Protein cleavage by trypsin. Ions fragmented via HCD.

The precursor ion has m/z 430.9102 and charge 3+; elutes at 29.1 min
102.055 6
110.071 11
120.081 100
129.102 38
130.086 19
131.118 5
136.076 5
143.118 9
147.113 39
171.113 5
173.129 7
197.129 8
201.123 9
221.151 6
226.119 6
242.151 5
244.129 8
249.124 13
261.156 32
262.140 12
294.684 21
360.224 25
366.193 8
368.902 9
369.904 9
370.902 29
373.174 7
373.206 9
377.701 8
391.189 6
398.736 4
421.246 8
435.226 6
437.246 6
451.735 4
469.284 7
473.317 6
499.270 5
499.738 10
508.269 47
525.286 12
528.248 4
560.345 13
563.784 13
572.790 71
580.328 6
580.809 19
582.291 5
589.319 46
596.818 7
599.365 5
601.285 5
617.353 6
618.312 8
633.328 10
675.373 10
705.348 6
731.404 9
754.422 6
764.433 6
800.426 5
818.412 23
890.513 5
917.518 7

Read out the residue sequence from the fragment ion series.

Precursor (3+) at m/z 430.9102: neutral mass 1289.709 Da.

The y series is read from the C-terminus and starts from water plus a proton (19.018):
y1 147.113: +128.095 = K
y2 261.156: +114.043 = N
y3 360.224: +99.068 = V
y4 473.317: +113.093 = L/I
y5 560.345: +87.028 = S
y6 675.373: +115.028 = D
Between the last y ion and the whole peptide (MH+): 615.34 = a gap, left open

The b-ion series, read from the N-terminus, with a start of 1.007 (one proton):
b2 242.151: +241.144 = a gap (could be L/I + Q, in either order)
b4 469.284: +227.133 = a gap (could be A + R, or L/I + N, or Q + V, in either order)
b? 818.412: +349.128 = a gap (could be W + Y, in either order)

The complement of y 675.373 lies 147.07 from b 469.284: F

These singly charged ions give only part of the sequence: [241.144][227.133]FDSLVNK. I and L are not distinguished.

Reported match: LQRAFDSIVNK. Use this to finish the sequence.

241.144: LQ, 241.143 by calculation
227.133: RA, 227.138 by calculation
Calculated mass 1289.709 Da; observed 1289.709 Da.

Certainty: very high
Peak assignments: 120.081: imm(F); 129.102: y1-H2O+; 130.086: y1-NH3+; 147.113: y1+; 173.129: int SI-CO; 201.123: int SI; 242.151: b2+; 244.129: y2-NH3+; 261.156: y2+; 360.224: y3+; 366.193: b6++; 469.284: b4+; 473.317: y4+; 525.286: y9++; 560.345: y5+; 580.809: y10-NH3++; 589.319: y10++; 675.373: y6+; 818.412: b7+